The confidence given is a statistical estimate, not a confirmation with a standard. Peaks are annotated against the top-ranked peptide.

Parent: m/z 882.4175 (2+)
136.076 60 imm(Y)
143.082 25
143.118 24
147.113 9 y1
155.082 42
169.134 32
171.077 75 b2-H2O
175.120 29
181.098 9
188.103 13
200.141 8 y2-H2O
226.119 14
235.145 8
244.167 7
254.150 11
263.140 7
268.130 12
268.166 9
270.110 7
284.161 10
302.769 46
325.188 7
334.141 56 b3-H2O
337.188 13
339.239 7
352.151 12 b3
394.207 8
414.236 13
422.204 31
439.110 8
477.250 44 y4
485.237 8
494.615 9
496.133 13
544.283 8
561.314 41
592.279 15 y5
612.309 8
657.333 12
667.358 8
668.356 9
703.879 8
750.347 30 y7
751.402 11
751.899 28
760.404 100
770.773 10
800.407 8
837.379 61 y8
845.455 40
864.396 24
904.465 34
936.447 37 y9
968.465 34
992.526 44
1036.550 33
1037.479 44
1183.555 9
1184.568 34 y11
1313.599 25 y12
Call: STYVEFTVSGTDC[Carbamidomethyl]VAK
Chance of being right: 0.90
PTMs: carbamidomethylation on C13 | Chemical formula: C76H118N18O28S | Theoretical neutral mass: 1762.8084 Da | Share of listed intensity explained: 33% | Backbone bonds with an ion: 9 of 15 | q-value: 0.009 | Protein match: Alpha-2-HS-glycoprotein (AHSG, P02765) | Peptide ends: one end was not made by the enzyme | Stretches of unproven order: S1-Y3, F6-T7, G10-T11, C13-A15

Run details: The sample material stems from Homo sapiens. The peptides result from digestion with trypsin. The instrument used was Q Exactive.